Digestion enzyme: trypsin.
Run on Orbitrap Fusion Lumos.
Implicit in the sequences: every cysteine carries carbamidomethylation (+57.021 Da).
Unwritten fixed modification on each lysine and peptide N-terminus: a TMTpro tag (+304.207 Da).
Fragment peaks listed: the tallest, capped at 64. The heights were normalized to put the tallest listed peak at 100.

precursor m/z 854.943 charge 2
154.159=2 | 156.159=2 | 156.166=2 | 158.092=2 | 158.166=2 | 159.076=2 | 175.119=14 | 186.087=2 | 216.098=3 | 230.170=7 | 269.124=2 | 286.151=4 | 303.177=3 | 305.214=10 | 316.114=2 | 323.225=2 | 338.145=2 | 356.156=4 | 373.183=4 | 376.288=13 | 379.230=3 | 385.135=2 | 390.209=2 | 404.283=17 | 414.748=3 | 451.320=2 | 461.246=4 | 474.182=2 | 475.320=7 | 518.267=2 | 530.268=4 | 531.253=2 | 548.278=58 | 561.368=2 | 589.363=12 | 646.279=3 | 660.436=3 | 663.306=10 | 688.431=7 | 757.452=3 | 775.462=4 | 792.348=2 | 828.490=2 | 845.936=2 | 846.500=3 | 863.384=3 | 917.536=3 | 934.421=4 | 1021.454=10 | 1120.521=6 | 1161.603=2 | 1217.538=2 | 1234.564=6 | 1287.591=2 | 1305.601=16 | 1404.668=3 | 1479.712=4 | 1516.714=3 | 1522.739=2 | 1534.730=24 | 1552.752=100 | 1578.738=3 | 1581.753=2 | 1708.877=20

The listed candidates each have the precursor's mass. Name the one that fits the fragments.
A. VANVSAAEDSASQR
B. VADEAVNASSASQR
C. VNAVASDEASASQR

Candidate A, VANVSAAEDSASQR.

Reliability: confident
Fragment ions: {"158.092": "y1-NH3+", "159.076": "int SA", "175.119": "y1+", "186.087": "int AN", "216.098": "int SQ", "286.151": "y2-NH3+", "303.177": "y2+", "305.214": "cleaved tag", "316.114": "int AED", "373.183": "y3-NH3+", "376.288": "a1+", "390.209": "y3+", "404.283": "b1+", "461.246": "y4+", "475.320": "b2+", "530.268": "y5-H2O+", "531.253": "y5-NH3+", "548.278": "y5+", "561.368": "a3+", "589.363": "b3+", "646.279": "y6-NH3+", "660.436": "a4+", "663.306": "y6+", "688.431": "b4+", "757.452": "b5-H2O+", "775.462": "b5+", "792.348": "y7+", "828.490": "b6-H2O+", "845.936": "parent-H2O++", "846.500": "b6+", "863.384": "y8+", "917.536": "b7+", "934.421": "y9+", "1021.454": "y10+", "1120.521": "y11+", "1161.603": "b9+", "1217.538": "y12-NH3+", "1234.564": "y12+", "1287.591": "y13-H2O+", "1305.601": "y13+", "1708.877": "parent+"}